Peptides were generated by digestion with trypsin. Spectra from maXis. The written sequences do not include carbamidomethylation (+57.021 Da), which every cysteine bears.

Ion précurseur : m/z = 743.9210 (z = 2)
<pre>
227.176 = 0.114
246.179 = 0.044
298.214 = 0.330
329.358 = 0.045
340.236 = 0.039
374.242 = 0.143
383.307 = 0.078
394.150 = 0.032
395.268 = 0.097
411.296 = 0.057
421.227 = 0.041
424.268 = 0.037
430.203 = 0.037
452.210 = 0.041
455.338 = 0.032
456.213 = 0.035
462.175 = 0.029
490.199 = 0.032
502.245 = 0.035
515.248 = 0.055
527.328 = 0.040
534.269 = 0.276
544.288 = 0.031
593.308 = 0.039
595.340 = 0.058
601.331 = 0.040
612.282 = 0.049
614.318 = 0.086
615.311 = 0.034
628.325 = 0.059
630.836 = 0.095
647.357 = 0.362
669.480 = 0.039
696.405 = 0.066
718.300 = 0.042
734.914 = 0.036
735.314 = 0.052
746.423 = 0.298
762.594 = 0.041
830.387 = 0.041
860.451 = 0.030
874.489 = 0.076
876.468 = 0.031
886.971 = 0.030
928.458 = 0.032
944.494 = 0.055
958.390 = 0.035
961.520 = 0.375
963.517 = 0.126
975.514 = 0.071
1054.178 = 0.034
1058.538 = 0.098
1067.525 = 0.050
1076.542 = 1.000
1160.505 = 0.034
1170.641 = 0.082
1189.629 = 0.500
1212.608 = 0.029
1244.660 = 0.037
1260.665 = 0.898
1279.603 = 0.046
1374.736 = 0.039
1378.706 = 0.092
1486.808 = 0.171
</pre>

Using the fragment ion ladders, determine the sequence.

Precursor: m/z 743.9210; charge: 2+; neutral mass: 1485.827 Da.

y series, C-terminal end first, starting from the mass of water plus a proton (19.018):
y2 246.179: +227.161 = a gap, perhaps K + V
y ion 374.242: +128.063 = a gap, perhaps Q, or A + G
y ion 534.269: +160.027 = C(+57.02)
y ion 647.357: +113.088 = L/I
y ion 746.423: +99.066 = V
y ion 874.489: +128.066 = Q
y ion 961.520: +87.031 = S
y ion 1076.542: +115.022 = D
y ion 1189.629: +113.087 = L/I
y ion 1260.665: +71.036 = A
Last y ion to MH+: 226.17 = a gap consistent with L/I + L/I

b series (read from the N-terminus; start 1.007, a proton):
b2 227.176: +226.169 = a gap consistent with L/I + L/I
b3 298.214: +71.038 = A
b4 411.296: +113.082 = L/I

Partial sequence: <gap 226.169>ALDSQVLC<gap 128.063><gap 227.161>. Each L may be isoleucine.

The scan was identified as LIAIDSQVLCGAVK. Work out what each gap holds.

LI weighs 226.168, for the gap of 226.169.
GA weighs 128.059, for the gap of 128.063.
VK weighs 227.163, for the gap of 227.161.
The whole peptide comes to 1485.823 Da, against 1485.827 measured.

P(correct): 0.99
Ion assignments:
mz,ion
227.176,b2+
246.179,y2+
298.214,b3+
374.242,y4+
411.296,b4+
534.269,y5+
595.340,b6-H2O+
630.836,y12++
647.357,y6+
734.914,p-H2O++
746.423,y7+
874.489,y8+
944.494,y9-NH3+
961.520,y9+
1058.538,y10-H2O+
1076.542,y10+
1170.641,b11+
1189.629,y11+
1260.665,y12+